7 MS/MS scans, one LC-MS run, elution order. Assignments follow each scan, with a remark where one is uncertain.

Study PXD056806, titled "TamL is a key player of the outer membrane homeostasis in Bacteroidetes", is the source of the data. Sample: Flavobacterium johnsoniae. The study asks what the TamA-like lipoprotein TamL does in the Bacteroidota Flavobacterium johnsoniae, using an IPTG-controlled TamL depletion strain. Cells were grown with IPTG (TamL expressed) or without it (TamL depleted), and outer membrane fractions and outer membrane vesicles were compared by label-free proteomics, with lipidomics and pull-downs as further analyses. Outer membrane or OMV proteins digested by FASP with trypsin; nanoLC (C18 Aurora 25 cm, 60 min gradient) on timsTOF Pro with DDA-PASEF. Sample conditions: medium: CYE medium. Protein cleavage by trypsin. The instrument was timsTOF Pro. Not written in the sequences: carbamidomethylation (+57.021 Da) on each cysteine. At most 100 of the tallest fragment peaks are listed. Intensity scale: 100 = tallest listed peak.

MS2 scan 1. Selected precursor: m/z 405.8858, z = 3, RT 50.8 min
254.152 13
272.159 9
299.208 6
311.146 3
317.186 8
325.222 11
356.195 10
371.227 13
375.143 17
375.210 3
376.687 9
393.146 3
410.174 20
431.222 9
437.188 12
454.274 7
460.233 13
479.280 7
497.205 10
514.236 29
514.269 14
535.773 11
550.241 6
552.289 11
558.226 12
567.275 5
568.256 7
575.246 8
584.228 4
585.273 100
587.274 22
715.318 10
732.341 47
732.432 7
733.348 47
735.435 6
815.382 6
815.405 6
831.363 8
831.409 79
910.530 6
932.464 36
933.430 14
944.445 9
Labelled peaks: y_4 (514.236); y_5 (585.273); y_6 (732.341); y_7 (831.409); y_8 (932.464); y_3-NH3 (410.174); y_4-NH3 (497.205); y_6-NH3 (715.318); y_9-H2O^2+ (514.269); internal GLT-H2O (254.152); internal GLT (272.159); internal GLTV (371.227)
Possible identities:
* IGLTVFASHDR (confidence 0.99)

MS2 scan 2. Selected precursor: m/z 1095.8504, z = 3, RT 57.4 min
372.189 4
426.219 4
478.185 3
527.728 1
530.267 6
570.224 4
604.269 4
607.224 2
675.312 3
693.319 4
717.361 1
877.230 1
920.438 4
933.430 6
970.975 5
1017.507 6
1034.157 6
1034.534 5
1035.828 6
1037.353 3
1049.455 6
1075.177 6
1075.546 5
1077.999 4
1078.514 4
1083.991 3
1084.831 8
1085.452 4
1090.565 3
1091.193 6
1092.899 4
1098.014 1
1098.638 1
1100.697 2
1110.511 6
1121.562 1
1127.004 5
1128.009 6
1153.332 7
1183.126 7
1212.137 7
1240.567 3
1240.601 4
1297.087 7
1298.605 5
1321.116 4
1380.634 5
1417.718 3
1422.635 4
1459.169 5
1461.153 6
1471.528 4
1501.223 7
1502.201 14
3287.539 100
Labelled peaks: y_20^2+ (1127.004); y_22^2+ (1240.567); y_23^2+ (1297.087); y_27^2+ (1501.223); y_28^3+ (1034.157); b_4 (372.189); b_6 (530.267); b_7 (693.319); b_9 (920.438); b_7-H2O (675.312)
Possible identities:
* NAVSASYLNISTSNPGQAPM[Oxidation]HYGYVEYAHK (confidence 0.60)

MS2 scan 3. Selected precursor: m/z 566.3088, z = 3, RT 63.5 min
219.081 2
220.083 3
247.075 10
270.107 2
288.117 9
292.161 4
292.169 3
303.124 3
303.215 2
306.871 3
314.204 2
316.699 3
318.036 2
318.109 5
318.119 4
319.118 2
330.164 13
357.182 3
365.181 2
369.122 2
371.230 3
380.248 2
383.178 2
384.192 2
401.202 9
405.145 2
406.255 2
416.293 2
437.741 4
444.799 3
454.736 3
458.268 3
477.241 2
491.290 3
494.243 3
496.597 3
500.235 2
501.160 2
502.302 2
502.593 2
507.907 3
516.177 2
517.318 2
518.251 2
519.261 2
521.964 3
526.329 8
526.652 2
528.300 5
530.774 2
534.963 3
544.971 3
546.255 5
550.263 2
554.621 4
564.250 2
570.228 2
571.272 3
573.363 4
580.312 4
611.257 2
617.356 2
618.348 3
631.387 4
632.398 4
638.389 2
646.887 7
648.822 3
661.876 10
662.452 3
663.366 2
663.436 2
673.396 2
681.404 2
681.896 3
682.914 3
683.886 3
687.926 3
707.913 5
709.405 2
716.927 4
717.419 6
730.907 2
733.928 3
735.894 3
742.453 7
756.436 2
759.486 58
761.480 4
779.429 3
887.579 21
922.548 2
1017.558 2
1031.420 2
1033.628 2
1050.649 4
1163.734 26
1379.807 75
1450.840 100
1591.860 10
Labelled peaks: y_2 (303.215); y_3 (416.293); y_6 (759.486); y_6^2+ (380.248); y_7 (887.579); y_8 (1050.649); y_9 (1163.734); y_10^2+ (646.887); y_11 (1379.807); y_12 (1450.840); b_2 (247.075); b_3 (318.109); b_4 (405.145); b_9^2+ (518.251); y_6-NH3 (742.453); y_8-NH3 (1033.628); y_8-NH3^2+ (517.318); y_11-H2O^2+ (681.404); y_11-NH3^2+ (681.896); y_12-H2O^2+ (716.927); y_12-NH3^2+ (717.419); b_5-H2O (516.177); a_2 (219.081); internal SEL (330.164); internal ASEL (401.202); internal LYKP (502.302)
Possible identities:
* DMASELYKPFVIRK (confidence 0.99)

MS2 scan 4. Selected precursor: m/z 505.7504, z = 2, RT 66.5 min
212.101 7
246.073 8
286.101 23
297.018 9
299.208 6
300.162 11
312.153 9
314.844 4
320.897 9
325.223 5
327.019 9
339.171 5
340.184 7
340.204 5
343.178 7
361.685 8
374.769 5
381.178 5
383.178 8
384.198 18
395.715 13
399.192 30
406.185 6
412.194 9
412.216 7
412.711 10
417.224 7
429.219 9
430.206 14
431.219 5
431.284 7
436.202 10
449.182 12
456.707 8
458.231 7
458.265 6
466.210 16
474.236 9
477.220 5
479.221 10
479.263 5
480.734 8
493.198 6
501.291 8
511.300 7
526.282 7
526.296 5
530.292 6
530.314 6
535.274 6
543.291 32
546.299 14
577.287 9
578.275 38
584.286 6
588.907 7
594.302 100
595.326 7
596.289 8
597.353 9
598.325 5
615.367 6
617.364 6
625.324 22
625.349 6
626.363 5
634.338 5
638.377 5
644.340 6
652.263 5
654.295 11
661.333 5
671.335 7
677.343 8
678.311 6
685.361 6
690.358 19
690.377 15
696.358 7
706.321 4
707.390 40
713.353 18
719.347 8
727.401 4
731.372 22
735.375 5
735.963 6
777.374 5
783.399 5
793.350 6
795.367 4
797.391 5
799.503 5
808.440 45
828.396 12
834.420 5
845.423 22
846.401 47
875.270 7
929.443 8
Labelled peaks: y_3 (466.210); y_4 (594.302); y_5 (707.390); y_6 (808.440); b_6 (731.372); b_7 (845.423); y_3-NH3 (449.182); y_4-NH3 (577.287); y_5-NH3 (690.358); y_6-H2O^2+ (395.715); b_3-H2O (286.101); b_4-H2O (399.192); b_6-H2O (713.353); b_7-NH3 (828.396)
Possible identities:
* DSTIKWNF (confidence 0.99)

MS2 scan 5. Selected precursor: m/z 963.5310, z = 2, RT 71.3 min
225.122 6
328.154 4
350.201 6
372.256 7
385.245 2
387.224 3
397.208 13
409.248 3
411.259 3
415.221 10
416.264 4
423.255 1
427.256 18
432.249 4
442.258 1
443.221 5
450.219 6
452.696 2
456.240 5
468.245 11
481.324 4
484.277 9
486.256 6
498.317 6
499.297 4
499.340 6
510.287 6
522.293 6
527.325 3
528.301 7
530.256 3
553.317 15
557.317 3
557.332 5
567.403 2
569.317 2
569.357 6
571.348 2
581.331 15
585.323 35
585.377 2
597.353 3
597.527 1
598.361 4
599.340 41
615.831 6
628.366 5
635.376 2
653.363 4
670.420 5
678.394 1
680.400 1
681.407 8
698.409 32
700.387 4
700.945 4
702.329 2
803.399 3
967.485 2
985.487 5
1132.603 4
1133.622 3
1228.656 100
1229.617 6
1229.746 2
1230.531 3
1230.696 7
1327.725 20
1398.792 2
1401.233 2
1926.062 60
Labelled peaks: y_3 (372.256); y_5 (598.361); y_11 (1228.656); y_12 (1327.725); b_4 (427.256); b_5 (528.301); b_6 (599.340); b_7 (698.409); y_4-NH3 (484.277); b_4-H2O (409.248); b_5-H2O (510.287); b_6-H2O (581.331); b_7-H2O (680.400); a_6 (571.348); precursor (1926.062); internal LTAV (385.245); internal AELT (415.221)
Possible identities:
* IAELTAVPGIFDTPEKPK (confidence 0.90)

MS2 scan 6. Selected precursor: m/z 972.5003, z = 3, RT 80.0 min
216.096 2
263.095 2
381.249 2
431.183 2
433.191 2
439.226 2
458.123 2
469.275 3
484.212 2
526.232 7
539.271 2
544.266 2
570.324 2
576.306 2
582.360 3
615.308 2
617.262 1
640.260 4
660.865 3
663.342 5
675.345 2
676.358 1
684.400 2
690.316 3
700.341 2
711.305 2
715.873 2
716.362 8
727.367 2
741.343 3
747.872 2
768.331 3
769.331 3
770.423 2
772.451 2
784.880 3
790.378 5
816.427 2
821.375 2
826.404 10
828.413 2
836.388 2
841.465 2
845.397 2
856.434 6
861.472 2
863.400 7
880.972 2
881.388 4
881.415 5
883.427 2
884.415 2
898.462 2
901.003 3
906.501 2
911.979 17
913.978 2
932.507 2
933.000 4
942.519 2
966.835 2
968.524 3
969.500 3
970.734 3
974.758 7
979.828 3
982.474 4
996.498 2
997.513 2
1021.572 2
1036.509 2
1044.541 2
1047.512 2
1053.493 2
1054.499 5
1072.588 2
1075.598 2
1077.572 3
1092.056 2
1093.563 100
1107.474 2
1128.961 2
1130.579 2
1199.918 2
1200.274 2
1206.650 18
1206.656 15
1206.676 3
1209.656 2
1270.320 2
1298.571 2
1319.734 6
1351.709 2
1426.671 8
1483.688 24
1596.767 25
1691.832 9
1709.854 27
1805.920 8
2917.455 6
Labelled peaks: y_5 (576.306); y_6 (663.342); y_7 (826.404); y_9 (996.498); y_10 (1093.563); y_11 (1206.650); y_12 (1319.734); b_2 (216.096); b_4 (526.232); b_5 (640.260); b_6 (768.331); b_7 (881.415); b_8 (982.474); b_9 (1053.493); b_13 (1426.671); b_14 (1483.688); b_15 (1596.767); b_16 (1709.854); b_7-H2O (863.400); b_16-H2O (1691.832); b_17-NH3 (1805.920); precursor-NH3^3+ (966.835); internal IIPG (381.249)
Possible identities:
* NTYFNQITASTQGGLIIPGIYSLSNSR (confidence 0.98)

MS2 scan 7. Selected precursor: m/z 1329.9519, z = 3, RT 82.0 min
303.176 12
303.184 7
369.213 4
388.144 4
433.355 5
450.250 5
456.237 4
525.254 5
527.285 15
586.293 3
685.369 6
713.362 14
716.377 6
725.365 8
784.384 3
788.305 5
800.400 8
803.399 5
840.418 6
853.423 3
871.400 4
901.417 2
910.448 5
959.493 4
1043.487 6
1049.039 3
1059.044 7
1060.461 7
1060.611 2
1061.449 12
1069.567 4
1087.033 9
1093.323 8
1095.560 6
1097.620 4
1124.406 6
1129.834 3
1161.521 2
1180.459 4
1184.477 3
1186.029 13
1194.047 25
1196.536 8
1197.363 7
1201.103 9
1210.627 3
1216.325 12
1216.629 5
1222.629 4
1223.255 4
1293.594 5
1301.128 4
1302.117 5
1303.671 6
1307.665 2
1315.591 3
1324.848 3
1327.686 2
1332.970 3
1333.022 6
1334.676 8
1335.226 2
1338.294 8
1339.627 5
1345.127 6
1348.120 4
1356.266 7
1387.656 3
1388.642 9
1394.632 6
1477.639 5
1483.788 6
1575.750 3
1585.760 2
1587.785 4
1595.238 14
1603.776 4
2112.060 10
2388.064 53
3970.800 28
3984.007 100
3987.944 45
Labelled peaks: y_3 (303.176); y_4 (450.250); y_6 (725.365); y_8 (910.448); y_20^2+ (1060.461); y_23^2+ (1194.047); y_25^2+ (1301.128); b_4 (456.237); b_5 (527.285); b_6 (713.362); b_7 (800.400); b_13 (1387.656); b_11-NH3 (1196.536); a_6 (685.369)
Possible identities:
* DILNAWSPTNTSSTLPGITSETGGTGDSWMANQFFAGR (confidence 0.90)